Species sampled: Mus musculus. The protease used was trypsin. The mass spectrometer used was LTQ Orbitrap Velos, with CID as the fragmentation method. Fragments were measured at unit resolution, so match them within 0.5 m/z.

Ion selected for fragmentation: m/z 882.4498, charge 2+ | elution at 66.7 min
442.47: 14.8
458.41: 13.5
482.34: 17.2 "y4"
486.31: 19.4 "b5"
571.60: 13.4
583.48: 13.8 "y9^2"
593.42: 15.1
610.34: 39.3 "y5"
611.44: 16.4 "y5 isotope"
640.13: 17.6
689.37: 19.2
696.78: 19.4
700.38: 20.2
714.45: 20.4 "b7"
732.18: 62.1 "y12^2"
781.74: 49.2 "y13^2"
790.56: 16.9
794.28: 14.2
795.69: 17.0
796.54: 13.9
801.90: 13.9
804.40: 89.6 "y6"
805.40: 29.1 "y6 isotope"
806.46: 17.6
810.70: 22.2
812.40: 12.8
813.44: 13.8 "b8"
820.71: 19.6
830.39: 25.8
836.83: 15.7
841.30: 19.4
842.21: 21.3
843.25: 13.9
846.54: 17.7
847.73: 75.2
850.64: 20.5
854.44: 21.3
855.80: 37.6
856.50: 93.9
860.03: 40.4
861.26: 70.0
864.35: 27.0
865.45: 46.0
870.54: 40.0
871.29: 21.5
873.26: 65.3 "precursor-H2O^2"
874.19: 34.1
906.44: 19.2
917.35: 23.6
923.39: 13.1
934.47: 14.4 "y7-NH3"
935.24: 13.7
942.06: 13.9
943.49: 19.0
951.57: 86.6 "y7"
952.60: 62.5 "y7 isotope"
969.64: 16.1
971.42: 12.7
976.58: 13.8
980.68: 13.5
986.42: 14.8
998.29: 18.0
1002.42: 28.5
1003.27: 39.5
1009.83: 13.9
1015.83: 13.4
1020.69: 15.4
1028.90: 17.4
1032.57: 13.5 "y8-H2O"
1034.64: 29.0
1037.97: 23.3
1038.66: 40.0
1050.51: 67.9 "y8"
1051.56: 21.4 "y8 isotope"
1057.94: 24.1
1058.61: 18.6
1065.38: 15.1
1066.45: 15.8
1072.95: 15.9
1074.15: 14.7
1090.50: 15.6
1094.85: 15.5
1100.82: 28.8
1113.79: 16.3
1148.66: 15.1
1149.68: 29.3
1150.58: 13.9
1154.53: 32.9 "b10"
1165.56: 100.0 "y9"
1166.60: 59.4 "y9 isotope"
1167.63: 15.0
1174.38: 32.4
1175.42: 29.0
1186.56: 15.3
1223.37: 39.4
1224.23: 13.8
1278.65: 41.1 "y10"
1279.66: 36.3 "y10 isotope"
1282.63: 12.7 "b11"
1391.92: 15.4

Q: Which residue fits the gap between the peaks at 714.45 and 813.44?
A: The spacing of 98.99 matches valine (V), whose residue mass is 99.07.

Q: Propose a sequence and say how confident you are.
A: AMVALIDVFH(cam)QYSGR
Reliability: 0.90

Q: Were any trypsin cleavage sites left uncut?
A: No missed cleavages.